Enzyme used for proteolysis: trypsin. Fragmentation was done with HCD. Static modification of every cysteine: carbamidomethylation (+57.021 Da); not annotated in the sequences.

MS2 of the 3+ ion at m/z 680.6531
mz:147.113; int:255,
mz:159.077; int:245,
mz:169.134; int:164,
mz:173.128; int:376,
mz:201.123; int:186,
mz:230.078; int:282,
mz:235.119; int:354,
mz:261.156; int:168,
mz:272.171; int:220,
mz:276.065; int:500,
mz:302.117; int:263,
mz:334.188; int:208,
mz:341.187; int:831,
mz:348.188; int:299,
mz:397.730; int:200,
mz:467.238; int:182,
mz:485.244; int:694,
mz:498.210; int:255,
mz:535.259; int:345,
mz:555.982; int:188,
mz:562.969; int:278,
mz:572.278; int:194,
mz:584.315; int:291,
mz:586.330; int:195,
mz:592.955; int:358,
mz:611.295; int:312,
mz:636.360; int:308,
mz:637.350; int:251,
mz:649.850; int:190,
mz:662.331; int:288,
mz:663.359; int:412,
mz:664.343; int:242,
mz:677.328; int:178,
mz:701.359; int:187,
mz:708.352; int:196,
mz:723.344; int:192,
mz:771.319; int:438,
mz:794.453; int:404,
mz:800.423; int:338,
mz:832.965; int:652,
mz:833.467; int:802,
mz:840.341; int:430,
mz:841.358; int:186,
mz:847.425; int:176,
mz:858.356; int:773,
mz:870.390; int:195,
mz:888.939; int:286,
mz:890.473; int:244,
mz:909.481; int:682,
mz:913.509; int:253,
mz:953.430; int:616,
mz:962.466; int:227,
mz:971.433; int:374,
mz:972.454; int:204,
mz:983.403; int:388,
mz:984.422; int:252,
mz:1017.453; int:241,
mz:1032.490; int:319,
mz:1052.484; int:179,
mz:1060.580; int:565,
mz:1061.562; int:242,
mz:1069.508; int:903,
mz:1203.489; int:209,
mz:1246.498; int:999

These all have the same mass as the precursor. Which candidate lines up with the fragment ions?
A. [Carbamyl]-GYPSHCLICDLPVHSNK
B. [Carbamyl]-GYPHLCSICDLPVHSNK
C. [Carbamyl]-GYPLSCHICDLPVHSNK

B, peptide [Carbamyl]-GYPHLCSICDLPVHSNK.

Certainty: almost certain, 99%
Peak identities:
y1: 147.113
SI-CO internal: 173.128
SI internal: 201.123
PH internal: 235.119
y2: 261.156
CD internal: 276.065
PVH internal: 334.188
y6++: 341.187
y3: 348.188
y7++: 397.730
y4-H2O: 467.238
y4: 485.244
b4: 498.210
y9++: 535.259
y5: 584.315
y15+++: 592.955
b5: 611.295
y6-H2O: 663.359
y6-NH3: 664.343
PHLCSI internal: 708.352
b6: 771.319
y7: 794.453
b7-H2O: 840.341
b7: 858.356
y15++: 888.939
y8: 909.481
b8-H2O: 953.430
b8: 971.433
y9-NH3: 1052.484
y9: 1069.508
b10: 1246.498